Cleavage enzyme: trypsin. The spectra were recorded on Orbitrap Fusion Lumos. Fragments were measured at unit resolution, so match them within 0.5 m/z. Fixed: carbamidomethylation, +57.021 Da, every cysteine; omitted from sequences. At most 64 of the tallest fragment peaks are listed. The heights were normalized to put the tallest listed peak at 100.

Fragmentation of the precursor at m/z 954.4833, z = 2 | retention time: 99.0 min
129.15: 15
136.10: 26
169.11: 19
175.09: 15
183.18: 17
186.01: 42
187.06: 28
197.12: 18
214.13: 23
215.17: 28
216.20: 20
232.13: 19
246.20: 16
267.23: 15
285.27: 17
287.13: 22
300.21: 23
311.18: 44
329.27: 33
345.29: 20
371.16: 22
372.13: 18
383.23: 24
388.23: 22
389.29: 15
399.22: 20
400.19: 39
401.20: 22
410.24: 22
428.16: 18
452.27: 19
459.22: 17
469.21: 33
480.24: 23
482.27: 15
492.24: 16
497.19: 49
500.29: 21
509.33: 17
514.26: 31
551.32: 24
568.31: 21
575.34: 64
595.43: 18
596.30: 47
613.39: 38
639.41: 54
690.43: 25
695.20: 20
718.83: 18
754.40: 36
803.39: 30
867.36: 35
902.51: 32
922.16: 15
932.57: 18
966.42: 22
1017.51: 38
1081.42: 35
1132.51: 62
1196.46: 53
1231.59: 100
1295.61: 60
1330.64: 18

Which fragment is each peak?
175.09 (y1 +R) | 232.13 (y2 +G) | 345.29 (y3 +L) | 492.24 (y4 +M[Oxidation]) | 639.41 (y5 +F) | 754.40 (y6 +D) | 867.36 (y7 +I) | 966.42 (y8 +V) | 1081.42 (y9 +D) | 1196.46 (y10 +D) | 1295.61 (y11 +V) | 215.17 (b2 +LT) | 329.27 (b3 +N) | 400.19 (b4 +A) | 514.26 (b5 +N) | 613.39 (b6 +V) | 214.13 (y2-H2O) | 197.12 (b2-H2O) | 311.18 (b3-H2O) | 383.23 (b4-NH3) | 497.19 (b5-NH3) | 595.43 (b6-H2O) | 596.30 (b6-NH3) | 695.20 (b7-NH3)

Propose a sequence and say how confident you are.
LTNANVVDDVIDFM[Oxidation]LGR
Confidence: 0.99
Other candidates: none in contention

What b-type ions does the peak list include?
b2, b3, b4, b5 and b6.